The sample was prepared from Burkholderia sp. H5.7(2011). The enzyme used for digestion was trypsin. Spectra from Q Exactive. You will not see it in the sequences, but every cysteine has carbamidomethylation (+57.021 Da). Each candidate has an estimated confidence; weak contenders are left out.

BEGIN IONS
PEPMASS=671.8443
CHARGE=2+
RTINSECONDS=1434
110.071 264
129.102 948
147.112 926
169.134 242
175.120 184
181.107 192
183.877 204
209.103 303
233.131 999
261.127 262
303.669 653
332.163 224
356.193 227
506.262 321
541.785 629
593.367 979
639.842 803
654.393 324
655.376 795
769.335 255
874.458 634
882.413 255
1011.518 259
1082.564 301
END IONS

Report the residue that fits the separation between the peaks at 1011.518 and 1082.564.
For a gap of 71.046, the match is alanine (A), with residue mass 71.037.

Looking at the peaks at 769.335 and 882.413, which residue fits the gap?
The spacing comes out at 113.078. That corresponds to leucine or isoleucine (L/I), residue mass 113.084.

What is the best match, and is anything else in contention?
M(ox)IAHNGEINTVK
Certainty: 0.99

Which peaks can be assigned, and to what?
147.112 = y1 +K, 874.458 = y8, 1011.518 = y9 +H, 506.262 = y9^2+, 1082.564 = y10 +A, 541.785 = y10^2+, 261.127 = b2 +M(ox)I, 332.163 = b3 +A, 769.335 = b7, 882.413 = b8 +I, 129.102 = y1-H2O, 233.131 = a2, 639.842 = precursor-CH4SO^2+, 181.107 = int(AH-CO), 209.103 = int(AH), 110.071 = Imm-H